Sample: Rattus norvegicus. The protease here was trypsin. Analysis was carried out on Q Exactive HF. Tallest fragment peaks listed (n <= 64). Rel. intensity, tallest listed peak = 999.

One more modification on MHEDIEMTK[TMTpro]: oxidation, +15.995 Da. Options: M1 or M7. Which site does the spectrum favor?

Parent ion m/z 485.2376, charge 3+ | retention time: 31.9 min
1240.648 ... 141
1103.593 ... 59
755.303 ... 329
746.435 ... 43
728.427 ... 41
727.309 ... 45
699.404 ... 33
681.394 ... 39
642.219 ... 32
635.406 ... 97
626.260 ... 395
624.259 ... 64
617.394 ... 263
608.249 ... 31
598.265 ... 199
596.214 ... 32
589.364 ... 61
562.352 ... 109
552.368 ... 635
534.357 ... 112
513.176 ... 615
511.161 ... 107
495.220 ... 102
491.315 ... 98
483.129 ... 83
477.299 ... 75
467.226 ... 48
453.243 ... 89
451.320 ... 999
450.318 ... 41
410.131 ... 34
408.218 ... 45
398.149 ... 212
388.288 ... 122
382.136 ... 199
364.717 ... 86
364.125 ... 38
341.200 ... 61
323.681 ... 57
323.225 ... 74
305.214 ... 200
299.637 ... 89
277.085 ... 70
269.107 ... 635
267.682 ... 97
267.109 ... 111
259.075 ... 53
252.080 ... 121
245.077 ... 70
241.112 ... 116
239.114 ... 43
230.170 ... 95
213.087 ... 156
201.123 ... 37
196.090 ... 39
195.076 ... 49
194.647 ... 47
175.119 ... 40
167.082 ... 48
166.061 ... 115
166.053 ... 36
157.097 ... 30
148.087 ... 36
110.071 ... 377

M7 is the site: MHEDIEM[Oxidation]TK[TMTpro]. Supporting ion data: b2 at 269.107, b4 at 513.176 and b5 at 626.260. Fit: M7, not M1.

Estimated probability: 0.99
Annotation: imm H (110.07); int HE-CO (239.11); a2 (241.11); int ED (245.08); int EM[Oxidation]-H2O (259.08); int HE (267.11); y2-H2O++ (267.68); b2 (269.11); int EM[Oxidation] (277.09); intact tag (305.21); y3-H2O++ (341.20); int HED-H2O (364.13); int HED (382.14); b3 (398.15); y1 (451.32); int HEDI (495.22); b4 (513.18); y2-H2O (534.36); y2 (552.37); a5 (598.27); b5-H2O (608.25); b5 (626.26); y3-CH4SO (635.41); y3-H2O (681.39); y3 (699.40); a6 (727.31); b6 (755.30)